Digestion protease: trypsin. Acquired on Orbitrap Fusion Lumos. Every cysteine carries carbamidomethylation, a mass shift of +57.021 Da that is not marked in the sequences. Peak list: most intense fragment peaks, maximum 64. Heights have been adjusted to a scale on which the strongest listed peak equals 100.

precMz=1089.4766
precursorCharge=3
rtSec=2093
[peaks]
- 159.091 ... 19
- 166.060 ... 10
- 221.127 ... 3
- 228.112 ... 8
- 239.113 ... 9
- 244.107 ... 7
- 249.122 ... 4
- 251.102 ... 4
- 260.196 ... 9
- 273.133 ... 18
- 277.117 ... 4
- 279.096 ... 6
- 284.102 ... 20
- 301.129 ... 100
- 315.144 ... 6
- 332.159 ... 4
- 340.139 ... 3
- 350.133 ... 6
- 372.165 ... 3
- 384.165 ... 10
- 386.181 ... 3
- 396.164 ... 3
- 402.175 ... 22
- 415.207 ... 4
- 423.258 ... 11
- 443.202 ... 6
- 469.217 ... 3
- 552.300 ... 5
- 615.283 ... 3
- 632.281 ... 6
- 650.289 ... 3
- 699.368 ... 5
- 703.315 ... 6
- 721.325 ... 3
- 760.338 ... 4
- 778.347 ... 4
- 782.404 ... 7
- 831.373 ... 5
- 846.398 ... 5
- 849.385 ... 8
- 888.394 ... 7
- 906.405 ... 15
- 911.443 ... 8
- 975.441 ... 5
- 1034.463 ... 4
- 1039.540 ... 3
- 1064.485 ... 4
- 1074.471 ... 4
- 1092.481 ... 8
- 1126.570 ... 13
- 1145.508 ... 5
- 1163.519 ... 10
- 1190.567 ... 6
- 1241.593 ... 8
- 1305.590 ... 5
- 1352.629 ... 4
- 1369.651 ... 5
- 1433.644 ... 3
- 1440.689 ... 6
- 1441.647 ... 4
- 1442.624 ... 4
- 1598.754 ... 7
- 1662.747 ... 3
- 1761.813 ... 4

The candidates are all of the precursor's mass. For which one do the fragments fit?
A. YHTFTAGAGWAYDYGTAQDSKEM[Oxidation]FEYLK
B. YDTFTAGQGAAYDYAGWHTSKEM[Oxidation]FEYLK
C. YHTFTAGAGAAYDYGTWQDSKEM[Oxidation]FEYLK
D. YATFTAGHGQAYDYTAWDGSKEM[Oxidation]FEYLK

It is A, YHTFTAGAGWAYDYGTAQDSKEM[Oxidation]FEYLK.

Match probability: 99%
Marked peaks: 260.196 -> y2 +LK, 423.258 -> y3 +Y, 552.300 -> y4 +E, 699.368 -> y5 +F, 846.398 -> y6 +M[Oxidation], 975.441 -> y7 +E, 1190.567 -> y9 +SK, 1305.590 -> y10 +D, 1433.644 -> y11 +Q, 1662.747 -> y14 +GTA, 301.129 -> b2 +YH, 402.175 -> b3 +T, 650.289 -> b5 +FT, 721.325 -> b6 +A, 778.347 -> b7 +G, 849.385 -> b8 +A, 906.405 -> b9 +G, 1092.481 -> b10 +W, 1163.519 -> b11 +A, 782.404 -> y6-CH4SO, 911.443 -> y7-CH4SO, 1039.540 -> y8-CH4SO, 1126.570 -> y9-CH4SO, 1241.593 -> y10-CH4SO, 1369.651 -> y11-CH4SO, 1440.689 -> y12-CH4SO, 1598.754 -> y14-CH4SO, 1761.813 -> y15-CH4SO, 384.165 -> b3-H2O, 632.281 -> b5-H2O, 703.315 -> b6-H2O, 760.338 -> b7-H2O, 831.373 -> b8-H2O, 888.394 -> b9-H2O, 1074.471 -> b10-H2O, 1145.508 -> b11-H2O, 273.133 -> a2, 1064.485 -> a10, 221.127 -> int(TF-CO), 239.113 -> int(HT), 244.107 -> int(GW), 249.122 -> int(TF), 251.102 -> int(YD-CO), 277.117 -> int(FE), 279.096 -> int(YD), 315.144 -> int(AGW), 350.133 -> int(AYD), 372.165 -> int(GAGW), 386.181 -> int(HTF), 159.091 -> imm. W